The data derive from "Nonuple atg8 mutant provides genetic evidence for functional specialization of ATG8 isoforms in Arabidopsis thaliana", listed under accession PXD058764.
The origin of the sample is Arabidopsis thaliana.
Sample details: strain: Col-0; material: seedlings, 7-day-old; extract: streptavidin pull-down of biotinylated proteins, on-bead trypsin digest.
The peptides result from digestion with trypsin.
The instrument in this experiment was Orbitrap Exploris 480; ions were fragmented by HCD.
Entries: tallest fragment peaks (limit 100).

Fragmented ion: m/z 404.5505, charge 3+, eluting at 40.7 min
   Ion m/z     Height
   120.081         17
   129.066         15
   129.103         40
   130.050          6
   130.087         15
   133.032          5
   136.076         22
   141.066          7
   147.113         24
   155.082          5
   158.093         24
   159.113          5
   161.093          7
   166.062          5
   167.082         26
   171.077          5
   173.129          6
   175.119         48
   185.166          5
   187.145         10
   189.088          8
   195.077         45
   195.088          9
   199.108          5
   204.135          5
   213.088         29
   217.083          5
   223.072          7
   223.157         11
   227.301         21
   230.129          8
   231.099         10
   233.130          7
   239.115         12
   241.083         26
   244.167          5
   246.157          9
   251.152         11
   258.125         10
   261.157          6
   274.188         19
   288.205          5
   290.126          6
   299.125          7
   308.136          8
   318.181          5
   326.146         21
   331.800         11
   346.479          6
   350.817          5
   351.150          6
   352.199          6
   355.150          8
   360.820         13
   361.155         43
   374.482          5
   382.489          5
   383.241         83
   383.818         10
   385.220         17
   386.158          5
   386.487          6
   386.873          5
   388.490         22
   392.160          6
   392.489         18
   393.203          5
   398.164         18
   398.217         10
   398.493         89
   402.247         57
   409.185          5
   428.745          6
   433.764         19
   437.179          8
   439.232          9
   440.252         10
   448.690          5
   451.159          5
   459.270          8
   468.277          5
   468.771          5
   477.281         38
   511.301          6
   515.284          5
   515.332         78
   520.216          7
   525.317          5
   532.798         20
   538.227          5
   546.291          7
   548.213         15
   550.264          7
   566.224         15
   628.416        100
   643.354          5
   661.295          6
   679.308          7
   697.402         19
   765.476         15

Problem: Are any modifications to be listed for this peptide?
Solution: Modifications to report: none.

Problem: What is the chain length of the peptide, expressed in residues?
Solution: Residue count: 10.

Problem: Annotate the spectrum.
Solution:
175.119 y1
274.188 y2
402.247 y3
515.332 y4
628.416 y5
765.476 y6
383.241 y6(2+)
433.764 y7(2+)
477.281 y8(2+)
158.093 y1-NH3
385.220 y3-NH3
468.277 y8-H2O(2+)
468.771 y8-NH3(2+)
532.798 y9-H2O(2+)
241.083 b2-H2O
566.224 b5-H2O
679.308 b6-H2O
231.099 a2
308.136 STH-H2O internal
326.146 STH internal
352.199 THL internal
439.232 STHL internal

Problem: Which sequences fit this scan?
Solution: EESTHLIQVR - near certain, 99%

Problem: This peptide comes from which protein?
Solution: Plastidial pyruvate kinase 3, chloroplastic (PKP3, Q93Z53), residues 556 to 565.

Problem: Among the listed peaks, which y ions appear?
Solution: y1, y2, y3, y4, y5, y6, y7 and y8.

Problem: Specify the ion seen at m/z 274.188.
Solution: You are looking at y2 at m/z 274.188, which corresponds to the last 2 residues (VR), charge 1+.